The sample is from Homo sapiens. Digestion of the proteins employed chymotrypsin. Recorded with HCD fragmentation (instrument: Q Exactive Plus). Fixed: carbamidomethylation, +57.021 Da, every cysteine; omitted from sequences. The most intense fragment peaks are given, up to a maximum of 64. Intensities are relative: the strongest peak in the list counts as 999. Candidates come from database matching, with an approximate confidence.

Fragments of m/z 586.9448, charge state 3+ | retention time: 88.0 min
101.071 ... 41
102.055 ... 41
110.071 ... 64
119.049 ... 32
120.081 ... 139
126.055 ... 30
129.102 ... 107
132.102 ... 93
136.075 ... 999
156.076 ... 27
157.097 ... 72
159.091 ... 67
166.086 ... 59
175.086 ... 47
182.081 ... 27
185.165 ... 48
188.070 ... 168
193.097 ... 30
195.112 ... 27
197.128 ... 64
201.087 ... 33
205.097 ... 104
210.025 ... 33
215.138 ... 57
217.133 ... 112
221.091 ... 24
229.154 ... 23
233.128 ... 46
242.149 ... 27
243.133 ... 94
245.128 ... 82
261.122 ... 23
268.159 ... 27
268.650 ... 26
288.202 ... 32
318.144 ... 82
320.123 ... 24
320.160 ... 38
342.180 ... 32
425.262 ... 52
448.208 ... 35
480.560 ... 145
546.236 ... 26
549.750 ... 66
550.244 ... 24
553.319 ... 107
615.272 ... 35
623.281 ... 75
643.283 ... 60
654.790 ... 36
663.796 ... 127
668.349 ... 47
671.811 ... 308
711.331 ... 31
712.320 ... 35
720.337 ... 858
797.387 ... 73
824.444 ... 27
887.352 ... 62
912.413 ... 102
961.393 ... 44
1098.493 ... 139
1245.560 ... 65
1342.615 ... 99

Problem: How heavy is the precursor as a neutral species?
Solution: 1757.813 Da = 3 × (m/z − 1.00728).

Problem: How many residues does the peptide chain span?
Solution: 14 residues.

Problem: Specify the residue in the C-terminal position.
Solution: Leucine or isoleucine (L/I).

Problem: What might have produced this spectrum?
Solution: VGYPPFWDEDQHRL (prob. 99%)

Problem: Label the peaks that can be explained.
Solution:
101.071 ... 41 imm Q
102.055 ... 41 imm E
110.071 ... 64 imm H
119.049 ... 32 n/a
120.081 ... 139 imm F
126.055 ... 30 n/a
129.102 ... 107 a2
132.102 ... 93 y1
136.075 ... 999 imm Y
156.076 ... 27 n/a
157.097 ... 72 b2
159.091 ... 67 imm W
166.086 ... 59 n/a
175.086 ... 47 n/a
182.081 ... 27 n/a
185.165 ... 48 n/a
188.070 ... 168 n/a
193.097 ... 30 internal GY-CO
195.112 ... 27 internal PP
197.128 ... 64 n/a
201.087 ... 33 n/a
205.097 ... 104 n/a
210.025 ... 33 n/a
215.138 ... 57 n/a
217.133 ... 112 internal PF-CO
221.091 ... 24 internal GY
229.154 ... 23 n/a
233.128 ... 46 internal YP-CO
242.149 ... 27 n/a
243.133 ... 94 n/a
245.128 ... 82 internal PF
261.122 ... 23 internal YP
268.159 ... 27 n/a
268.650 ... 26 y4-NH3²⁺
288.202 ... 32 y2
318.144 ... 82 internal GYP
320.123 ... 24 n/a
320.160 ... 38 b3
342.180 ... 32 internal PPF
425.262 ... 52 y3
448.208 ... 35 n/a
480.560 ... 145 y11³⁺
546.236 ... 26 internal PFWD
549.750 ... 66 y8²⁺
550.244 ... 24 n/a
553.319 ... 107 y4
615.272 ... 35 n/a
623.281 ... 75 y9²⁺
643.283 ... 60 internal PPFWD
654.790 ... 36 n/a
663.796 ... 127 n/a
668.349 ... 47 y5
671.811 ... 308 y10²⁺
711.331 ... 31 y11-H2O²⁺
712.320 ... 35 n/a
720.337 ... 858 y11²⁺
797.387 ... 73 y6
824.444 ... 27 n/a
887.352 ... 62 n/a
912.413 ... 102 y7
961.393 ... 44 n/a
1098.493 ... 139 y8
1245.560 ... 65 y9
1342.615 ... 99 y10